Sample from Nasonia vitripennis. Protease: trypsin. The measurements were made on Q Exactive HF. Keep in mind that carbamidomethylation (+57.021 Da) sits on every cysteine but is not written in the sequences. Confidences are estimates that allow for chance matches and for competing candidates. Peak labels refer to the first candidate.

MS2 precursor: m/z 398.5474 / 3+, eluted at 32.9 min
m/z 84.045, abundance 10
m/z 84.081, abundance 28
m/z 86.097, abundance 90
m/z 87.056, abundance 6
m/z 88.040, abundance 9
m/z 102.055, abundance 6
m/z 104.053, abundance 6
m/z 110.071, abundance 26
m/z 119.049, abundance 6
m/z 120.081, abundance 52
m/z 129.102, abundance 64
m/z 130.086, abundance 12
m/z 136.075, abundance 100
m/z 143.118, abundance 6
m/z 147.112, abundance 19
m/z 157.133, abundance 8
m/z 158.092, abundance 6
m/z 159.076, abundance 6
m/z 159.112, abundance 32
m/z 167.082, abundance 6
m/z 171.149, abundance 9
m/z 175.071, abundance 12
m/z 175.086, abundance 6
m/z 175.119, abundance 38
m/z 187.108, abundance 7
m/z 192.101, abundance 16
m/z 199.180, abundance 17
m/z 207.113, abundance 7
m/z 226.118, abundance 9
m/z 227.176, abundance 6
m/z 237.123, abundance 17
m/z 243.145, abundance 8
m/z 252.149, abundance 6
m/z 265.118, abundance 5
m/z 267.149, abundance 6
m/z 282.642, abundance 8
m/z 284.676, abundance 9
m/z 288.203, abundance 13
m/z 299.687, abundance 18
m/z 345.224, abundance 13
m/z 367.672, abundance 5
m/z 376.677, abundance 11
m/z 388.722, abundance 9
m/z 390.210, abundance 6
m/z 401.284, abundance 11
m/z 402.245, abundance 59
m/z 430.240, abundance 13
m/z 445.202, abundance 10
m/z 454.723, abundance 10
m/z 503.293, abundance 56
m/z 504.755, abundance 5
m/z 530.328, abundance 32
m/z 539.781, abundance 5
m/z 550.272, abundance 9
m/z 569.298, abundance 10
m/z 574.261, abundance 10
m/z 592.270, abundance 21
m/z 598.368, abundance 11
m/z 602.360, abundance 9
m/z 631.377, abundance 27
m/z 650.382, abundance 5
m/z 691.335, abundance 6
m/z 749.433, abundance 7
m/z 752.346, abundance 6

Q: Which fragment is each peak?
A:
y_1	175.119
y_2	288.203
y_3	345.224
y_4	402.245
y_5	503.293
y_5(2+)	252.149
y_6	602.360
y_7	749.433
b_4	445.202
b_5	592.270
b_6	691.335
y_1-NH3	158.092
y_5-H2O(2+)	243.145
b_5-H2O	574.261
a_1	88.040
a_2	175.071
int NKF	390.210
K-NH3 immonium	84.081
L/I immonium	86.097
N immonium	87.056
F immonium	120.081

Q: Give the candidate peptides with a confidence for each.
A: DSNKFVTGGLR 99%

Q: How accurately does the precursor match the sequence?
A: Theory gives m/z 398.5473; the error is then +0.3 ppm.

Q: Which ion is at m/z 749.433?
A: m/z: 749.433 | Ion: y_7 | Description: the last 7 residues (FVTGGLR), charge 1+

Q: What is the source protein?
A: CTLH domain-containing protein (A0A7M7Q1A2), residues 390 to 400.

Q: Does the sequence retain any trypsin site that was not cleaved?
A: The chain stayed uncut after K4, which makes 1.